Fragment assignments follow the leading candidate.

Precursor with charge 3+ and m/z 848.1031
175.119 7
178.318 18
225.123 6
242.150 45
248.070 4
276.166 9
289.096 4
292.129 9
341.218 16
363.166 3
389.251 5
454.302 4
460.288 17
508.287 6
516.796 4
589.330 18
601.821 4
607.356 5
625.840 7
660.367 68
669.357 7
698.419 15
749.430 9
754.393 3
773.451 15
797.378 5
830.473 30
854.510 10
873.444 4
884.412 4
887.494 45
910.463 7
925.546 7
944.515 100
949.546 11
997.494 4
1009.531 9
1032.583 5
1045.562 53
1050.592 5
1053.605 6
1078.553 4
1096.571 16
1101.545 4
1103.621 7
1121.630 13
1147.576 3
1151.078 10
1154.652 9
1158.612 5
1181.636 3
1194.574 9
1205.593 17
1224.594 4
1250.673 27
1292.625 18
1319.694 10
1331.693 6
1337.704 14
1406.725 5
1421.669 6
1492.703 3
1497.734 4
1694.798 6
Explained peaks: 175.119 = y1, 276.166 = y2, 389.251 = y3, 460.288 = y4, 589.330 = y5, 660.367 = y6, 773.451 = y7, 830.473 = y8, 887.494 = y9, 944.515 = y10, 1045.562 = y11, 1205.593 = y12, 1292.625 = y13, 1421.669 = y14, 1492.703 = y15, 797.378 = y16^2, 1694.798 = y17, 1101.545 = y22^2, 1151.078 = y23^2, 242.150 = b2, 341.218 = b3, 454.302 = b4, 749.430 = b7, 949.546 = b9, 1050.592 = b10, 1121.630 = b11, 1250.673 = b12, 625.840 = b12^2, 1337.704 = b13, 669.357 = b13^2, 1497.734 = b14, 225.123 = b2-17, 1032.583 = b10-18, 516.796 = b10-18^2, 1103.621 = b11-18, 1319.694 = b13-18, 248.070 = internal SC[Carbamidomethyl]
Candidate: LQVLSAHVTTAESC[Carbamidomethyl]TGGGIAEAITR
Probability correct: 99%
Modifications: carbamidomethylation on C14
Chemical formula: C106H180N32O38S
Intensity explained: 78%
Cleavages seen: 21 of 24
Order not fixed by the main ion series: L1-Q2, S5-H7

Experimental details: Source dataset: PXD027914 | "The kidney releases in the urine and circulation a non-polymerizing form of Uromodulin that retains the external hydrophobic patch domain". The sample: organism: Homo sapiens; method: Orbitrap Fusion Lumos, trypsin digest, EThcD. Proteolysis: trypsin. Fragmented by HCD.